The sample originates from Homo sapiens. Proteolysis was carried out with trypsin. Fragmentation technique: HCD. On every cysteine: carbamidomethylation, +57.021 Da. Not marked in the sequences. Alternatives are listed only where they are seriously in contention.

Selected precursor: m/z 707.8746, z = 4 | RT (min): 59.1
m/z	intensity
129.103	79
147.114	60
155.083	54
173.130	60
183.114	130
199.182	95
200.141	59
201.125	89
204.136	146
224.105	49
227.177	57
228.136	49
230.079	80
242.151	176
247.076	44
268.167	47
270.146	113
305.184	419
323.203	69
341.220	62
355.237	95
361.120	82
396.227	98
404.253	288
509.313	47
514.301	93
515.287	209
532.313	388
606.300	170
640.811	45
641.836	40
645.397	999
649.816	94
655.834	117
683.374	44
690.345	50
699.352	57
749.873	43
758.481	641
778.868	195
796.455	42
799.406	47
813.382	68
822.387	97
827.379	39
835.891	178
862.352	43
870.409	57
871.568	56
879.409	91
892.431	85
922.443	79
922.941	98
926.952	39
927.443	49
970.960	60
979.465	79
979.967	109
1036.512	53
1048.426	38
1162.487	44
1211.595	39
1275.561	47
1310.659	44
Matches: {"ISSPGLQLWTHYDVMDNLLIQVTGK": "confident, 99%"}
Chemical formula: C128H202N32O38S; Calculated monoisotopic mass: 2827.4579 Da; Precursor mass error: +4.0 ppm; Share of listed intensity explained: 75%; Bond coverage: 14 of 24; Taxon: Homo sapiens; Neutral mass: 2827.469 Da
Annotation:
129.103	79	y1-H2O
147.114	60	y1
155.083	54	int PG
173.130	60	a2
183.114	130	b2-H2O
199.182	95	int LL-CO
200.141	59	int NL-CO
201.125	89	b2
204.136	146	y2
224.105	49	?
227.177	57	int LL
228.136	49	int NL
230.079	80	int DN
242.151	176	int LQ
247.076	44	int MD
268.167	47	int PGL
270.146	113	b3-H2O
305.184	419	y3
323.203	69	y6(2+)
341.220	62	int NLL
355.237	95	int LQL
361.120	82	int MDN
396.227	98	int PGLQ
404.253	288	y4
509.313	47	int PGLQL
514.301	93	y5-H2O
515.287	209	y5-NH3
532.313	388	y5
606.300	170	?
640.811	45	?
641.836	40	?
645.397	999	y6
649.816	94	?
655.834	117	?
683.374	44	b7
690.345	50	?
699.352	57	?
749.873	43	b13(2+)
758.481	641	y7
778.868	195	?
796.455	42	b8
799.406	47	b14(2+)
813.382	68	?
822.387	97	?
827.379	39	?
835.891	178	?
862.352	43	?
870.409	57	?
871.568	56	y8
879.409	91	?
892.431	85	?
922.443	79	b16(2+)
922.941	98	b16(2+) isotope
926.952	39	?
927.443	49	?
970.960	60	b17-NH3(2+)
979.465	79	b17(2+)
979.967	109	b17(2+) isotope
1036.512	53	?
1048.426	38	?
1162.487	44	?
1211.595	39	?
1275.561	47	?
1310.659	44	?